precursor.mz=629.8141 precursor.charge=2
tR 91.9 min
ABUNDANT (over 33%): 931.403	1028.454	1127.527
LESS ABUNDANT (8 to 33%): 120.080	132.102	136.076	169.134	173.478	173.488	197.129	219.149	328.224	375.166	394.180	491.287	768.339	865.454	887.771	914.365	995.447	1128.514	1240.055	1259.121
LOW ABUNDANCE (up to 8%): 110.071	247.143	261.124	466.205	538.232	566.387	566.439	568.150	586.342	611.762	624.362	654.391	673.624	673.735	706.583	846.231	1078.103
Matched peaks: y1 = 132.102, y3 = 328.224, y4 = 491.287, y7 = 865.454, b2 = 247.143, b3 = 394.180, b6 = 768.339, b7 = 931.403, b8 = 1028.454, b9 = 1127.527, y8-NH3 = 995.447, a2 = 219.149, int(PV-CO) = 169.134, int(PV) = 197.129, int(PY) = 261.124, int(PYN) = 375.166, int(PYNY) = 538.232, imm(F) = 120.080, imm(Y) = 136.076
Candidate: FVM(ox)PYNYPVL
How sure: near certain, 99%
PTMs: oxidation on M3
Elemental formula: C62H87N11O15S
Mass error: +2.6 ppm
Intensity explained: 73%
Bonds covered: 6 of 9
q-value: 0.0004

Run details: The analysed material came from Homo sapiens. Sample details: run type: fraction series; strain: SK-N-MC expressing HLA-A*02:01; material: cells; health: Ewing sarcoma; treatment: untreated; extract: HLA class I peptides (bb7.2 immunoprecipitation); fraction: 6. The peptides under study were measured in the absence of a protease digestion step. Measured on Orbitrap Fusion.